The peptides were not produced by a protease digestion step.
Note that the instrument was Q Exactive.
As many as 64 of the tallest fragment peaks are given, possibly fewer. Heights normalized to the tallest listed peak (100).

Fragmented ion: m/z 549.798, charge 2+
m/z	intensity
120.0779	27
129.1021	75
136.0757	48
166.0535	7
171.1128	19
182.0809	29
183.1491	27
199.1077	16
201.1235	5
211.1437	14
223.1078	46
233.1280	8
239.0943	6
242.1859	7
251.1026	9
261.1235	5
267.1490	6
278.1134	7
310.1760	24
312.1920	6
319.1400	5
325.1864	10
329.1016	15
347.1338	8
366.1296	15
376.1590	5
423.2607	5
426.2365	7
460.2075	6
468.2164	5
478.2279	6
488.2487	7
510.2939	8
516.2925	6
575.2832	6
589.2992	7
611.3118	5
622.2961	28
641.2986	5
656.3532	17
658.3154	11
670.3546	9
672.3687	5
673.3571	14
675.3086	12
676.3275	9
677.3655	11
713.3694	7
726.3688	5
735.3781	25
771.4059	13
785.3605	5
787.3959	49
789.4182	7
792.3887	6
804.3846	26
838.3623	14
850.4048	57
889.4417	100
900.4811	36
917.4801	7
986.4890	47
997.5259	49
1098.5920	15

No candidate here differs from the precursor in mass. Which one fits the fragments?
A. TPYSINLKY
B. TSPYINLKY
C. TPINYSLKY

Choice C, TPINYSLKY. Match counts for b and y ions: 8 for A, 6 for B and 14 for C.

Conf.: 99%
Annotated peaks: 182.0809: y(1) | 310.1760: y(2) | 423.2607: y(3) | 510.2939: y(4) | 673.3571: y(5) | 787.3959: y(6) | 900.4811: y(7) | 997.5259: y(8) | 199.1077: b(2) | 312.1920: b(3) | 426.2365: b(4) | 589.2992: b(5) | 676.3275: b(6) | 789.4182: b(7) | 658.3154: b(6)-H2O | 771.4059: b(7)-H2O | 171.1128: a(2) | 325.1864: internal PIN | 478.2279: internal INYS | 488.2487: internal PINY | 575.2832: internal PINYS | 136.0757: imm. Y